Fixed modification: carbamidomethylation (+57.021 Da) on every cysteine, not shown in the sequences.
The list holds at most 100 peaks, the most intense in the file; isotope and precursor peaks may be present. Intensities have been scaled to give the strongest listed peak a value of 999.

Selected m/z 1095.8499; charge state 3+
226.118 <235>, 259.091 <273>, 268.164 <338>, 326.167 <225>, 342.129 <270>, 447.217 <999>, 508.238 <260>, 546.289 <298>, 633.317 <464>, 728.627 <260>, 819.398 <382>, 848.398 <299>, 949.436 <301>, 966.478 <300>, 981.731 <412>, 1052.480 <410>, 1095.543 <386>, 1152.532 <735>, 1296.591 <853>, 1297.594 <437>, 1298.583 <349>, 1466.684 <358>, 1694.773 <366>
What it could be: {"EELATALNPAVGYFDPMGLGSADFWSVGNEK": "fairly confident, 90%"}
Chemical formula: C148H217N35O48S; Calculated mass: 3284.5336 Da; Mass error: -1.7 ppm; Intensity explained: 66%; Cleavages seen: 10 of 30; Order not fixed by the main ion series: L3-D15, P16-M17, G18-L19, G20-S21, A22-D23, G28-K31
Assigned peaks: 259.091 [b2], 268.164 [internal PAV], 447.217 [y4], 546.289 [y5], 633.317 [y6], 819.398 [y7], 949.436 [y8-17], 966.478 [y8], 1152.532 [y10], 1296.591 [y12], 1297.594 [y12+i], 1466.684 [y14], 1694.773 [y16]

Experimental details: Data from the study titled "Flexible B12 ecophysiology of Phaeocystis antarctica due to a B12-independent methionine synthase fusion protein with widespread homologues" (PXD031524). Species sampled: Phaeocystis antarctica. The protease used was trypsin. Instrument for these spectra: Q Exactive.